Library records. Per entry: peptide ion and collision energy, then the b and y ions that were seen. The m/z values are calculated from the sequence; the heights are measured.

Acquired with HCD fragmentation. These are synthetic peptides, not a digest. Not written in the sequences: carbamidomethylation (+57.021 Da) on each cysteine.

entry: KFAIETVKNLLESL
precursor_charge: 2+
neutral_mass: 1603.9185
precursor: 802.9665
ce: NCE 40
mz_values: [132.10,219.13,276.17,347.21,460.29,516.30,572.84,589.33,690.38,789.45,816.48,917.55,1031.59,1144.67,1257.76]
intensity_values: [739,826,718,648,520,409,106,383,412,999,208,208,195,212,136]
assignment: ["y1","y2","b2","b3","b4","b9 2+","b10 2+","b5","b6","b7","y7","b8","b9","b10","b11"]

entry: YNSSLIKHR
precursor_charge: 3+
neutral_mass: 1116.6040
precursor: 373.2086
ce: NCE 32
mz_values: [156.59,175.12,220.64,277.18,278.11,312.18,333.72,377.24,403.72,420.76,440.27,477.78,553.36,666.44,753.47,840.51]
intensity_values: [27,824,32,102,64,606,143,194,17,266,999,96,795,326,280,73]
assignment: ["y2 2+","y1","y3 2+","y4 2+","b2","y2","y5 2+","y6 2+","b7 2+","y7 2+","y3","y8 2+","y4","y5","y6","y7"]

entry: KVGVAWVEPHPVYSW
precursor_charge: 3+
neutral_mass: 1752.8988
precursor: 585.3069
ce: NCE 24
mz_values: [205.10,228.17,292.13,321.19,370.73,384.26,394.69,435.25,443.22,455.19,455.30,507.74,552.30,557.27,600.83,641.38,650.36,731.90,740.45,775.41,788.37,869.49,885.43,966.54,1014.47,1103.60,1113.54]
intensity_values: [596,12,360,23,12,24,4,21,16,31,40,6,68,21,28,103,239,666,66,999,21,57,70,11,37,43,11]
assignment: ["y1","b2","y2","b6 2+","b7 2+","b4","y6 2+","b8 2+","y7 2+","y3","b5","y8 2+","b10 2+","y9 2+","b11 2+","b6","b12 2+","b13 2+","b7","b14 2+","y6","b8","y7","b9","y8","b10","y9"]

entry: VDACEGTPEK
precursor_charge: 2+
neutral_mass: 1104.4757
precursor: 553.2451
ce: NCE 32
mz_values: [147.11,215.10,276.16,286.14,373.21,410.68,446.20,474.26,503.71,531.28,575.21,632.23,660.32,733.28,820.35,891.39,959.38,1006.41]
intensity_values: [112,817,47,173,999,168,71,99,9,366,16,6,503,12,469,837,2,728]
assignment: ["y1","b2","y2","b3","y3","y7 2+","y8 2+","y4","y9 2+","y5","b5","b6","y6","b7","y7","y8","b9","y9"]

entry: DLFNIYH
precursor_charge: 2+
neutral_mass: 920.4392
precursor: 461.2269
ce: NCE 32
mz_values: [156.08,229.12,319.14,347.17,432.22,546.27,693.34]
intensity_values: [999,281,828,11,164,267,372]
assignment: ["y1","b2","y2","y5 2+","y3","y4","y5"]

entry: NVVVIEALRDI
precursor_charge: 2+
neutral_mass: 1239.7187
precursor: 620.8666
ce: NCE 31
mz_values: [132.10,214.12,247.13,313.19,403.23,412.26,415.24,516.31,525.34,555.32,587.35,716.39,829.48,928.55,994.60,1027.61,1109.63]
intensity_values: [17,860,53,762,102,192,45,95,19,14,237,453,811,999,58,888,23]
assignment: ["y1","b2","y2","b3","y3","b4","y7 2+","y4","b5","b10 2+","y5","y6","y7","y8","b9","y9","b10"]

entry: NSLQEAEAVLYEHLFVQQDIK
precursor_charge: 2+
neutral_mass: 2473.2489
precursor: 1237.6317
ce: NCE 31
mz_values: [147.11,202.08,260.20,315.17,375.22,443.22,503.28,572.27,631.34,643.30,730.41,772.35,843.38,877.48,942.45,952.00,990.56,1055.54,1127.62,1256.66,1419.73,1484.70,1532.81,1631.88,1744.85,1831.96,1903.00]
intensity_values: [298,601,660,777,271,381,350,586,605,271,544,328,459,758,343,181,517,147,736,385,999,115,971,486,169,275,265]
assignment: ["y1","b2","y2","b3","y3","b4","y4","b5","y5","b6","y6","b7","b8","y7","b9","y16 2+","y8","b10","y9","y10","y11","b13","y12","y13","b15","y15","y16"]

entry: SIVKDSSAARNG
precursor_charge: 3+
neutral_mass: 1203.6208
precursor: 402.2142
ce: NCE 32
mz_values: [190.08,201.12,346.18,417.22,430.23,453.23,488.26,502.76,543.31,575.29,662.32,777.35,905.44]
intensity_values: [38,176,82,532,44,282,430,78,29,195,509,999,101]
assignment: ["y2","b2","y3","y4","b9 2+","y9 2+","y5","y10 2+","b5","y6","y7","y8","y9"]

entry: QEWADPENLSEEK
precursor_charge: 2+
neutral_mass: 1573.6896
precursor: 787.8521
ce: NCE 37
mz_values: [147.11,258.11,276.16,405.20,444.19,473.23,492.23,605.31,719.36,848.40,945.45,1060.48,1131.52,1317.60]
intensity_values: [171,368,213,69,128,51,496,182,244,118,999,164,141,70]
assignment: ["y1","b2","y2","y3","b3","y8 2+","y4","y5","y6","y7","y8","y9","y10","y11"]

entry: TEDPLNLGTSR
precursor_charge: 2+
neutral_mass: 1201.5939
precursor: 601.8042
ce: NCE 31
mz_values: [175.12,231.10,346.12,363.20,420.22,429.25,443.18,486.76,533.30,647.35,760.43,857.48,972.51]
intensity_values: [369,523,445,45,444,602,58,164,283,395,180,999,572]
assignment: ["y1","b2","b3","y3","y4","y8 2+","b4","y9 2+","y5","y6","y7","y8","y9"]

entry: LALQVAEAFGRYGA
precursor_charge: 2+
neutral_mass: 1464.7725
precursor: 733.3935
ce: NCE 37
mz_values: [147.08,185.13,298.21,310.14,371.19,426.27,466.24,523.26,525.34,670.33,741.37,870.41,941.45,1040.52,1156.65,1168.57,1281.66,1352.70]
intensity_values: [9,515,158,61,26,106,54,202,24,285,470,423,999,570,9,207,70,24]
assignment: ["y2","b2","b3","y3","y7 2+","b4","y4","y5","b5","y6","y7","y8","y9","y10","b11","y11","y12","y13"]

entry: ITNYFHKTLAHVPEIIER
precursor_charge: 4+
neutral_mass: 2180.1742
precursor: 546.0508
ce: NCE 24
mz_values: [175.12,215.14,329.18,378.72,417.25,428.25,442.90,469.28,475.93,492.25,508.28,530.33,532.30,551.29,559.80,563.99,618.34,639.36,656.35,659.37,663.85,690.04,713.39,756.43,771.94,776.37,826.43,882.98]
intensity_values: [22,147,11,552,29,48,42,17,120,10,13,36,27,23,13,31,72,50,679,43,184,999,309,395,17,13,17,14]
assignment: ["y1","b2","b3","y6 2+","y3","y7 2+","b11 3+","y12 3+","b12 3+","b4","b13 3+","y4","y9 2+","b14 3+","b9 2+","y14 3+","y15 3+","y11 2+","y16 3+","y5","b11 2+","y17 3+","b12 2+","y6","y13 2+","b6","b14 2+","b15 2+"]

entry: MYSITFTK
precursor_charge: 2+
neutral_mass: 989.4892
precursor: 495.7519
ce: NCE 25
mz_values: [147.11,248.16,295.11,382.14,395.23,430.23,496.28,609.36,696.39,859.46]
intensity_values: [30,36,200,51,43,20,155,80,999,430]
assignment: ["y1","y2","b2","b3","y3","y7 2+","y4","y5","y6","y7"]

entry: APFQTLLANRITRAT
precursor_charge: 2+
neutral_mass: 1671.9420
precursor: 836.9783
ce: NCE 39
mz_values: [120.07,169.10,191.10,316.17,347.20,444.22,448.25,451.76,508.30,545.27,556.81,561.34,564.85,615.37,658.36,679.40,717.44,741.93,752.93,771.44,777.45,801.46,831.48,842.48,902.52,1015.60,1128.68,1229.73,1326.75,1357.79,1504.86]
intensity_values: [29,999,23,302,91,193,105,15,29,120,26,115,49,40,58,78,32,192,45,49,67,225,15,27,50,56,47,65,26,34,20]
assignment: ["y1","b2","y2","b3","y3","b4","y4","y8 2+","y9 2+","b5","b10 2+","y5","y10 2+","y11 2+","b6","y12 2+","y6","b13 2+","y13 2+","b7","b14 2+","y14 2+","y7","b8","y8","y9","y10","y11","b12","y12","y13"]